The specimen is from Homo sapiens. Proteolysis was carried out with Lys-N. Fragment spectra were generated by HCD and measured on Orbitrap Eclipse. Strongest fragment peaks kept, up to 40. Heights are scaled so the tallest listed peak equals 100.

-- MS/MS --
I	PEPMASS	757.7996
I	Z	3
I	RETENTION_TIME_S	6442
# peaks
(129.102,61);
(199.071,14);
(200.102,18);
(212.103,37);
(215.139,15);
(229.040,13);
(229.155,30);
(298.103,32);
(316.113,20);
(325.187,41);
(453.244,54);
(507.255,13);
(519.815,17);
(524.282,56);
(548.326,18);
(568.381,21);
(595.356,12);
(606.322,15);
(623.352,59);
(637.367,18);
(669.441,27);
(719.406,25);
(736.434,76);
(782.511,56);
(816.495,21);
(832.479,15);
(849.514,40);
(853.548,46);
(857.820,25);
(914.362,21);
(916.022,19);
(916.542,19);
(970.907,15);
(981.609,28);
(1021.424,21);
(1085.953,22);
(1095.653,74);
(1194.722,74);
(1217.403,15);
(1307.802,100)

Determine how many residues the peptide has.
The peptide is 23 residues long.

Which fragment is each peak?
1307.80: b14; 1194.72: b13; 1095.65: b12; 623.35: internal PNIQAV; 524.28: internal PNIQA; 782.51: b8; 453.24: internal PNIQ; 853.55: b9; 325.19: internal LPN; 229.16: y2; 981.61: b10; 816.50: b17^2+; 568.38: b6; 548.33: b12^2+; 519.82: b11^2+

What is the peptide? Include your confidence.
- KLLGGVTIAQGGVLPNIQAVLLP	99%

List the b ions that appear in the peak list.
b6, b8, b9, b10, b11, b12, b13, b14 and b17.

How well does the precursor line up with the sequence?
Referenced to the computed m/z of 757.7981, the error is +1.9 ppm.

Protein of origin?
Histone H2A type 1-A (H2AC1, Q96QV6), residues 96 to 118 (shared; other genes: 2).